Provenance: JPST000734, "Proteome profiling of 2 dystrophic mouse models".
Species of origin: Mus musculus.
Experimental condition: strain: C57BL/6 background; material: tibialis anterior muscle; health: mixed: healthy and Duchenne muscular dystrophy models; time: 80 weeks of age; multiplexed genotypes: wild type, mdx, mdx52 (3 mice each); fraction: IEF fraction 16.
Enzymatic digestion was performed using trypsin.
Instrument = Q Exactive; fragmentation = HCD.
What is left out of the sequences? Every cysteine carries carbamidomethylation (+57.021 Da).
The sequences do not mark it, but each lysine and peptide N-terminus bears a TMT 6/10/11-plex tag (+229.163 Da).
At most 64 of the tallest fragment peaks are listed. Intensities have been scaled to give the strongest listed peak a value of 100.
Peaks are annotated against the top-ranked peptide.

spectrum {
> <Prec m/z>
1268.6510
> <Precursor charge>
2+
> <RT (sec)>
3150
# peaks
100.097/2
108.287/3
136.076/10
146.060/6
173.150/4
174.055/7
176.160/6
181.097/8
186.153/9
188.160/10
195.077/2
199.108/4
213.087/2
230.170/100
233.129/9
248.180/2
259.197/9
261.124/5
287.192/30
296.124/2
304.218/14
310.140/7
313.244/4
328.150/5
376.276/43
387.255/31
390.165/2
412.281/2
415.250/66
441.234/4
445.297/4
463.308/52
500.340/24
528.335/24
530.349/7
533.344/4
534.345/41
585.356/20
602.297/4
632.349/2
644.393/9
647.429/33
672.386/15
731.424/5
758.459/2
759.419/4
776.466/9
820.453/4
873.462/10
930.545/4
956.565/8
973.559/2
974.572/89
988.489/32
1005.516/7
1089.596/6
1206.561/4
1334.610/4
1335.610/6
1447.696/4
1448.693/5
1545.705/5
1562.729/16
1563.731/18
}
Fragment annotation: 376.276 [y_1], 463.308 [y_2], 534.345 [y_3], 647.429 [y_4], 776.466 [y_5], 974.572 [y_7], 1089.596 [y_8], 287.192 [b_1], 415.250 [b_2], 528.335 [b_3], 585.356 [b_4], 672.386 [b_5], 759.419 [b_6], 873.462 [b_7], 988.489 [b_8], 1206.561 [b_9], 1334.610 [b_10], 1447.696 [b_11], 1562.729 [b_12], 445.297 [y_2-18], 758.459 [y_5-18], 956.565 [y_7-18], 1545.705 [b_12-17], 259.197 [a_1], 387.255 [a_2], 500.340 [a_3], 644.393 [a_5], 731.424 [a_6], 181.097 [internal-PT-18], 199.108 [internal-PT], 213.087 [internal-DP], 310.140 [internal-PTE-18], 328.150 [internal-PTE], 441.234 [internal-PTEL], 230.170 [intact tag], 1448.693 [b_11 iso1], 1563.731 [b_12 iso1]
Sequence: GQLGSSNDW[Dioxidation]QLDPTELASK, probable
Formula: C103[13C]8H176N26[15N]2O39 | Mass error: +0.6 ppm | Bonds covered: 17 of 18 | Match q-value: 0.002 | Organism: Mus musculus | Precursor neutral mass: 2535.287 Da